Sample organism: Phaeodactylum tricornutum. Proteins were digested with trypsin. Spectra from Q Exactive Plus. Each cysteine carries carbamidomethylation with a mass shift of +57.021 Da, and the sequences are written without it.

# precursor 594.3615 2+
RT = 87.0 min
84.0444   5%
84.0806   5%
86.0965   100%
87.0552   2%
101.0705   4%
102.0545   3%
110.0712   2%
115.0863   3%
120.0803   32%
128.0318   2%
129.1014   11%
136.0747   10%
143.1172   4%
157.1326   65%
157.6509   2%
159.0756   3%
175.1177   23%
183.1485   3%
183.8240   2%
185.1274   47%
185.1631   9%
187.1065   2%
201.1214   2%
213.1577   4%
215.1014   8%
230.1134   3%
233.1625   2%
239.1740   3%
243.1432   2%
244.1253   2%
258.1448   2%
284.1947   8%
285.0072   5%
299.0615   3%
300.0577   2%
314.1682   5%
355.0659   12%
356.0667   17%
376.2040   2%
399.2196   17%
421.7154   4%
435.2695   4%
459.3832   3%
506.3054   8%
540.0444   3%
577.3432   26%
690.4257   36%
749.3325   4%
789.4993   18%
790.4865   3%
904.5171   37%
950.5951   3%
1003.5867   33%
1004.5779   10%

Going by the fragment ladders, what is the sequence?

For precursor m/z 594.3615 and charge 2+: neutral mass 1186.708 Da.

Reading from the C-terminal end, the y series starts at water plus a proton (19.018):
y1 175.1177: +156.0999 = R
y3 435.2695: +260.1518 = a gap that fits F + L/I (order open)
y4 506.3054: +71.0359 = A
y5 577.3432: +71.0378 = A
y6 690.4257: +113.0825 = L/I
y7 789.4993: +99.0736 = V
y8 904.5171: +115.0178 = D
y9 1003.5867: +99.0696 = V
Mass difference, last y ion to MH+: 184.13 = a gap that fits A + L/I (order open)

From the N-terminus, the b series, with one proton (1.007) as its origin:
b2 185.1274: +184.1201 = a gap that fits A + L/I (order open)
b3 284.1947: +99.0673 = V
b4 399.2196: +115.0249 = D

From these steps alone: (184.1201 Da)VDVLAA(260.1518 Da)R. Leu and Ile weigh the same, so both are written L.

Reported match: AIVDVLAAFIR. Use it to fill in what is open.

184.1201 Da is AI, whose residues add up to 184.121.
260.1518 Da is FI, whose residues add up to 260.152.
Calculated mass 1186.707 Da; observed 1186.708 Da.

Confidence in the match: almost certain
Peak assignments: y1 = 175.1177; y3 = 435.2695; y4 = 506.3054; y5 = 577.3432; y6 = 690.4257; y7 = 789.4993; y8 = 904.5171; y9 = 1003.5867; b2 = 185.1274; b3 = 284.1947; b4 = 399.2196; a2 = 157.1326; int. IV-CO = 185.1631; int. VD-CO = 187.1065; int. IV = 213.1577; int. VD = 215.1014; int. VDV = 314.1682; Imm-L/I = 86.0965; Imm-F = 120.0803